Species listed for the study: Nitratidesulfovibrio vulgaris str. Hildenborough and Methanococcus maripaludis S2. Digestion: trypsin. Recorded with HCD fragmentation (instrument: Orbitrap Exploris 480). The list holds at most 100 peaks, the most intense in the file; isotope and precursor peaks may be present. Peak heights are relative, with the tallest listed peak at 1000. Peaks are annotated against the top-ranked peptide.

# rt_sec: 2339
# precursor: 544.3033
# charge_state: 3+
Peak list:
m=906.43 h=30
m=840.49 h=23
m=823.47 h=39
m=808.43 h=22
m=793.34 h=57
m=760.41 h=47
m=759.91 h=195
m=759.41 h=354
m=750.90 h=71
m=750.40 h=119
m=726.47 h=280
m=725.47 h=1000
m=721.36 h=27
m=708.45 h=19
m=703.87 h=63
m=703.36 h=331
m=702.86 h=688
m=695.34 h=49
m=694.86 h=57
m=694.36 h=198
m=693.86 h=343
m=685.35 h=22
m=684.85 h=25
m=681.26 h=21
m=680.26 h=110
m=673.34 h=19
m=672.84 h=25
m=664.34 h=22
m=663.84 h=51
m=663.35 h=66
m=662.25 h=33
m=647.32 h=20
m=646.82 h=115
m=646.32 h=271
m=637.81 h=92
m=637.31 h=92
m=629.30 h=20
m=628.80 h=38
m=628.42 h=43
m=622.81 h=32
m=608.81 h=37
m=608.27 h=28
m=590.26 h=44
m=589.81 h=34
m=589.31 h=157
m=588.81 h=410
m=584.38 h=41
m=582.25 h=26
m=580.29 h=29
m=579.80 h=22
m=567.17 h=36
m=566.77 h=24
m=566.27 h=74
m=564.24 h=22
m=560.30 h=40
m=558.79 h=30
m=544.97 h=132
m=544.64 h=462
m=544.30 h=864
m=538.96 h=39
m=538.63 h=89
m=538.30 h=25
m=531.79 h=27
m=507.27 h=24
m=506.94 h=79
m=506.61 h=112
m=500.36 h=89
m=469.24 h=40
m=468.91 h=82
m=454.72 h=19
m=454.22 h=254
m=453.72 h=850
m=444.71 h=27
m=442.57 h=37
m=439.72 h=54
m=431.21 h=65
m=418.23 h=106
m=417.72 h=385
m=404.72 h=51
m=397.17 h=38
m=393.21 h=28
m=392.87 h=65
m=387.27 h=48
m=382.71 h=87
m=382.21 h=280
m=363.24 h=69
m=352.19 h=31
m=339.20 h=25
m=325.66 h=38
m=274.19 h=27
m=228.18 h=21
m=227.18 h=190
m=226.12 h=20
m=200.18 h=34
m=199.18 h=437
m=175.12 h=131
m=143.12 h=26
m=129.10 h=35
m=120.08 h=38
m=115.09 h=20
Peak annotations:
ion	m/z
y1 +R	175.12
y2 +V	274.19
y3 +I	387.27
y4 +L	500.36
y5 +Q	628.42
y6 +P	725.47
y6^2	363.24
y7^2 +D[Cation:Ca]	439.72
y9^2 +AI	531.79
y10^2 +G	560.30
y11^2 +G	588.81
y12^2 +D	646.32
y13^2 +L	702.86
y13^3	468.91
y14^2 +L	759.41
y14^3	506.61
b2 +LL	227.18
b9	906.43
y6-17	708.45
y7-17^2	431.21
y11-18^2	579.80
y11-17^2	580.29
y12-18^2	637.31
y12-17^2	637.81
y13-18^2	693.86
y14-18^2	750.40
a2	199.18
parent-18^3	538.30
parent-17^3	538.63
parent^3	544.30
int PQ	226.12
int PQL	339.20
a2+i	200.18
b2+i	228.18
y13^3+i	469.24
y14^3+i	506.94
y14^3+2i	507.27
parent-17^3+i	538.96
parent^3+i	544.64
parent^3+2i	544.97
y11^2+i	589.31
y11^2+2i	589.81
y12^2+i	646.82
y13-18^2+i	694.36
y13-18^2+2i	694.86
y13^2+i	703.36
y13^2+2i	703.87
y6+i	726.47
y14-18^2+i	750.90
y14^2+i	759.91
y14^2+2i	760.41
Putative peptide: LLLDGGAIDPQLIVR and a calcium ion in place of two protons (+37.947 Da), position not fixed by the fragments - fairly high
Measured neutral mass: 1629.888 Da